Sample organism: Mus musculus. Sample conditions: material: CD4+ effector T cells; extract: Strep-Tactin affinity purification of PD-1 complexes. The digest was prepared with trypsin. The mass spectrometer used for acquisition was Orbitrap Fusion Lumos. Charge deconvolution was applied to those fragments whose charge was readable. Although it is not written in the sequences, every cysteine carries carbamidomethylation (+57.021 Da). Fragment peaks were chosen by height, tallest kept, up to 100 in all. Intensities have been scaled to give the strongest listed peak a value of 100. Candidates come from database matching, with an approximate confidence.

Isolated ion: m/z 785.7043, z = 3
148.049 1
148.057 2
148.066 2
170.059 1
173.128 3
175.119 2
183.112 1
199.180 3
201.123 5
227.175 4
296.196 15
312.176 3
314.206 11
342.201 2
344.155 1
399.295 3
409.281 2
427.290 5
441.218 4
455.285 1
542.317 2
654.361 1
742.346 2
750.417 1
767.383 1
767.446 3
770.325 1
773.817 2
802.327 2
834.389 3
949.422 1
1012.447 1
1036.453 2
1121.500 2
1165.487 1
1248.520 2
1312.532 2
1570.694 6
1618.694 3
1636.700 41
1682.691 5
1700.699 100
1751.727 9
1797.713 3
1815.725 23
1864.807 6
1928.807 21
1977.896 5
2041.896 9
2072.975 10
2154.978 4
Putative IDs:
1. ISLLLDPGSFM[Oxidation]ESDM[Oxidation]FVEHR, firm, 99%
Monoisotopic mass: 2354.0923 Da
Intensity explained: 89%
Bond coverage: 16 of 19
Protein: Propionyl-CoA carboxylase beta chain, mitochondrial (Pccb, Q99MN9)
Protein positions: 72-91
Observed mass: 2354.091 Da
Fragment matches: 173.128 a2 | 175.119 y1 | 183.112 b2-H2O | 199.180 LL-CO internal | 201.123 b2 | 227.175 LL internal | 296.196 b3-H2O | 312.176 y2 | 314.206 b3 | 342.201 LLD internal | 399.295 a4 | 409.281 b4-H2O | 427.290 b4 | 441.218 y3 | 455.285 LLLD internal | 770.325 y13-CH4SO(2+) | 773.817 y12(2+) | 802.327 y13(2+) | 834.389 y6 | 949.422 y7 | 1012.447 y17-H2O(2+) | 1036.453 y8 | 1121.500 y19(2+) | 1165.487 y9 | 1248.520 y10-CH4SO | 1312.532 y10 | 1636.700 y14-CH4SO | 1682.691 y14-H2O | 1700.699 y14 | 1751.727 y15-CH4SO | 1797.713 y15-H2O | 1815.725 y15 | 1864.807 y16-CH4SO | 1928.807 y16 | 1977.896 y17-CH4SO | 2041.896 y17 | 2154.978 y18